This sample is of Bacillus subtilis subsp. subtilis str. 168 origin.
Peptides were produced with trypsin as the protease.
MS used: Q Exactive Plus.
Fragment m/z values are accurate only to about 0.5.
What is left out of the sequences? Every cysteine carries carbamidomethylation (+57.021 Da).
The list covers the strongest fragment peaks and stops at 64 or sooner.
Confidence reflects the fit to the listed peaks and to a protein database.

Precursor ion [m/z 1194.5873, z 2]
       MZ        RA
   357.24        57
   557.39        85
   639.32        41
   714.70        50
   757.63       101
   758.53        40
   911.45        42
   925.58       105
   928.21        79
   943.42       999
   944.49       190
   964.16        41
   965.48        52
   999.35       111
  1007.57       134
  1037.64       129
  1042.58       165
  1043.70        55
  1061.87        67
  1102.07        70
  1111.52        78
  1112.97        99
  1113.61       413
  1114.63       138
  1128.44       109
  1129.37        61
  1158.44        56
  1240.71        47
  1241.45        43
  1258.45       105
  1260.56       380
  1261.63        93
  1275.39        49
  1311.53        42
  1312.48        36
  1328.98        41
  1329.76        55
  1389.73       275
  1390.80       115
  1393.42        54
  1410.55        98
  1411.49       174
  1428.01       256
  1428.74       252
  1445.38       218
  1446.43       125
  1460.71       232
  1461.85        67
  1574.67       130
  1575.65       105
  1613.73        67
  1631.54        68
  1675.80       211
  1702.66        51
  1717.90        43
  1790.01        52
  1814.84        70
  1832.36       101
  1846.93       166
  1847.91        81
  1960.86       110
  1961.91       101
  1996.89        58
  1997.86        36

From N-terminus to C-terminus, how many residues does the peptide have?
23 amino acid residues.

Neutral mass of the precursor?
By the relation M = (m/z − 1.00728) × 2, M is 2387.160 Da.

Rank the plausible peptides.
NAELNGNTNAEFAVGEAETVIPK (almost certain, 99%)

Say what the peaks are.
y3 357.24
y9 943.42
y10 1042.58
y11 1113.61
y12 1260.56
y13 1389.73
y14 1460.71
y15 1574.67
y16 1675.80
y18 1846.93
y19 1960.86
y20++ 1037.64
y21++ 1102.07
b10 999.35
b11 1128.44
b12 1275.39
b16 1631.54
b17 1702.66
b9-NH3 911.45
b11-NH3 1111.52
b12-NH3 1258.45
b16-H2O 1613.73
b18-NH3 1814.84
y5 or y11++ 557.39
y9 isotope 944.49
y10 isotope 1043.70
y11 isotope 1114.63
b11 isotope 1129.37
y12 isotope 1261.63
y13 isotope 1390.80
y14 isotope 1461.85
y15 isotope 1575.65
y18 isotope 1847.91
y19 isotope 1961.91

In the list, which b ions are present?
b10, b11, b12, b16 and b17.

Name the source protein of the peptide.
23S rRNA (uracil-C(5))-methyltransferase RlmCD (rlmCD, O31503), residues 352 to 374.

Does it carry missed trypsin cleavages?
No.